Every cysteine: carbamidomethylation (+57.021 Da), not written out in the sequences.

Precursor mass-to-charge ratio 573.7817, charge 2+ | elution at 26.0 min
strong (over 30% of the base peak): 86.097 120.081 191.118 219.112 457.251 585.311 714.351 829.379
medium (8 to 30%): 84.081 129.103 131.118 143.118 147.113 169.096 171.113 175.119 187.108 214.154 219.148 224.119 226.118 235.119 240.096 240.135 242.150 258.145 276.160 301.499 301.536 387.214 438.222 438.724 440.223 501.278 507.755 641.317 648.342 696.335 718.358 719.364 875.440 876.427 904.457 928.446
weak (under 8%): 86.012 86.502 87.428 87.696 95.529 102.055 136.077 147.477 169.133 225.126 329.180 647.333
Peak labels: {"191.118": "a2", "219.112": "b2", "120.081": "imm. F", "829.379": "y8", "585.311": "y6", "457.251": "y4", "714.351": "y7", "175.119": "y1", "928.446": "y9", "169.096": "AP internal", "696.335": "y7-H2O", "440.223": "y4-NH3", "226.118": "PQ internal", "102.055": "imm. E"}
Possible identities:
  AFVDEGAPQGR (0.99)
Molecular formula: C49H75N15O17 | Calculated mass: 1145.5465 Da | Backbone bonds with an ion: 6 of 10 | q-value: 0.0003 | Residues the ladder does not order: A1-F2, G6-A7, P8-G10

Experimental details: organism=Streptomyces peucetius subsp. caesius. The sample was digested using trypsin. Instrument = Q Exactive HF; fragmentation = HCD.